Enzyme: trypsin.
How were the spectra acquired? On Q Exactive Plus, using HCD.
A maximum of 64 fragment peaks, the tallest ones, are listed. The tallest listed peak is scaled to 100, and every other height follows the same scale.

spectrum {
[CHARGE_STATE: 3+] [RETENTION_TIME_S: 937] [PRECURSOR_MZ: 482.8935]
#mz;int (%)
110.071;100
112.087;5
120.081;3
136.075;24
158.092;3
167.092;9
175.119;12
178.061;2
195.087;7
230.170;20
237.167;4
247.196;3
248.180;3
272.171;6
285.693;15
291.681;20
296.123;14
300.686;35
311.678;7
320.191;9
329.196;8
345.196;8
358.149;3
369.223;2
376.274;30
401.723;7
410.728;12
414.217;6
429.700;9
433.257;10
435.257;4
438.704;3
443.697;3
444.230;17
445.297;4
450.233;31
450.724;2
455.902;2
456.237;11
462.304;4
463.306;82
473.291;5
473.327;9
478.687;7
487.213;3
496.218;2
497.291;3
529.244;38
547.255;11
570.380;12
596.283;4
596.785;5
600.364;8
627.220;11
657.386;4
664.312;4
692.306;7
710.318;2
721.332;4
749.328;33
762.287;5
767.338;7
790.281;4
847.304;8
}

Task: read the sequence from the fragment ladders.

The precursor, m/z 482.8935 with charge state 3+, has neutral mass 1445.659 Da.

Here is the y series, read from the C-terminus and starting from water plus a proton (19.018):
y1 376.274: +357.256 = K(+229.16)
y2 463.306: +87.032 = S
y3 600.364: +137.058 = H
y4 657.386: +57.022 = G
How far from the last y ion to MH+? 789.28 = a gap of unknown composition

b series from the N-terminal end, starting value H+ (1.007):
b1 345.196: +344.189 = D with the terminal +229.16
b(n) 627.220: +282.024 = a gap of unknown composition
b(n) 790.281: +163.061 = Y
b(n) 847.304: +57.023 = G
Last b -> MH+ - H2O (whole peptide): 581.35 = a gap of unknown composition

The steps fix (+229.16)-D[282.024 Da]YGHSK(+229.16), where a mass stands for residues that they leave open.

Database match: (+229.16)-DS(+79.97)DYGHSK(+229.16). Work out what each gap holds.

S(+79.97)D weighs 282.025, for the gap of 282.024.
Peptide mass: 1445.659 Da (calculated).

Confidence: almost certain
Fragment ions: 110.07 is imm H; 463.31 is y2; 529.24 is b3-H3PO4; 300.69 is y3++; 749.33 is b5-H3PO4; 450.23 is p-H3PO4+++; 376.27 is y1; 136.08 is imm Y; 230.17 is intact tag; 291.68 is y3-H2O++; 410.73 is y5++; 627.22 is b3; 167.09 is internal-GH-CO; 320.19 is y4-H2O++; 847.30 is b5; 329.20 is y4++; 600.36 is y3; 345.20 is b1; 401.72 is y5-H2O++; 195.09 is internal-GH; 692.31 is b4-H3PO4; 414.22 is b2-H3PO4; 762.29 is a4; 657.39 is y4; 790.28 is b4; 445.30 is y2-H2O; 358.15 is internal-YGH; 443.70 is b6-H3PO4++; 487.21 is b7-H3PO4++